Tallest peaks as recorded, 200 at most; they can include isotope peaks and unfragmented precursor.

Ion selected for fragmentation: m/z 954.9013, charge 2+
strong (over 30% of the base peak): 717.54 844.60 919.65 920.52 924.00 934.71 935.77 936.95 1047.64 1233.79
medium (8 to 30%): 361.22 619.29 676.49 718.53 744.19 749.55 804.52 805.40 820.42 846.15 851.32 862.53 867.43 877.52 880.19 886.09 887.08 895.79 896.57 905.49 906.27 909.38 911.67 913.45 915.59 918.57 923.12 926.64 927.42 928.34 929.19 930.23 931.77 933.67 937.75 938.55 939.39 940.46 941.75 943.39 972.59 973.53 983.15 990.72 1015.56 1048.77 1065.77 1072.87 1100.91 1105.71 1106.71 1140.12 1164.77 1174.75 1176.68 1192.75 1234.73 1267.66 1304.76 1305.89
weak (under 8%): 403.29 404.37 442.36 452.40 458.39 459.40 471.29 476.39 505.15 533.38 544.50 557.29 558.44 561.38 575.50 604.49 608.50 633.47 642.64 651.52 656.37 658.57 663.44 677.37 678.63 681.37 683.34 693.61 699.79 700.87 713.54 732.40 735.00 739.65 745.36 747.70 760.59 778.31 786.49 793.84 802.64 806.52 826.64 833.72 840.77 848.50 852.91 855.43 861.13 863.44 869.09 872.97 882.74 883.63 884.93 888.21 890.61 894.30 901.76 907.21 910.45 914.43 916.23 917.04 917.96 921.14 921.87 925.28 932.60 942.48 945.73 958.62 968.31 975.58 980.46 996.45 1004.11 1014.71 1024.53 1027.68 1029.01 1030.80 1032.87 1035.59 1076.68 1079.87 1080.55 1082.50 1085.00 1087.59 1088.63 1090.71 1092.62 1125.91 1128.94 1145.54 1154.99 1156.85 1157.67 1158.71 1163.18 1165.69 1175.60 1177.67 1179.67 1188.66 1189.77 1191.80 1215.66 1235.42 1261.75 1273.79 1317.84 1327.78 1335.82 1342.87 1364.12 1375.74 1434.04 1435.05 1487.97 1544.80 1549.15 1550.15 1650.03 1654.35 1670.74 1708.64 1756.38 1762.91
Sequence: TSATDEAGEGADSPSEQEK (secure, 99%)
Calculated monoisotopic mass: 1907.7868 Da
Error: +0.6 ppm
Intensity explained: 30%
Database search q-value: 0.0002
Peak annotations: 404.37 [y3] | 458.39 [b5-H2O] | 476.39 [b5] | 658.57 [b7-H2O] | 676.49 [b7] | 677.37 [b7 iso1] | 717.54 [y6] | 718.53 [y6 iso1] | 804.52 [y7] | 805.40 [y7 iso1] | 844.60 [b9-H2O] | 862.53 [b9] | 863.44 [b9 iso1] | 919.65 [y8 or b10] | 972.59 [b11-H2O] | 973.53 [b11-H2O iso1] | 990.72 [y9] | 1047.64 [y10] | 1048.77 [y10 iso1] | 1105.71 [b12] | 1106.71 [b12 iso1] | 1158.71 [y11-H2O] | 1174.75 [b13-H2O] | 1175.60 [b13-H2O iso1] | 1176.68 [y11] | 1177.67 [y11 iso1] | 1192.75 [b13] | 1233.79 [y12] | 1234.73 [y12 iso1] | 1304.76 [y13] | 1762.91 [b18]

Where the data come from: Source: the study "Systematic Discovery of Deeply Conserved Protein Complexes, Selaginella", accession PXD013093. The sample is from Selaginella moellendorffii. Native extract in Tris/NaCl/NP40 buffer; SEC or triple-column ion exchange (PolyWax, PolyWax, PolyCAT) HPLC fractionation; SP3 or ultrafiltration buffer exchange, reduction/alkylation, trypsin digest, C18 desalting; 75 min data-dependent LC-MS/MS on Orbitrap Fusion/Lumos. The sample was digested using trypsin. Run on Orbitrap Fusion Lumos. Fragments were measured at unit resolution, so match them within 0.5 m/z.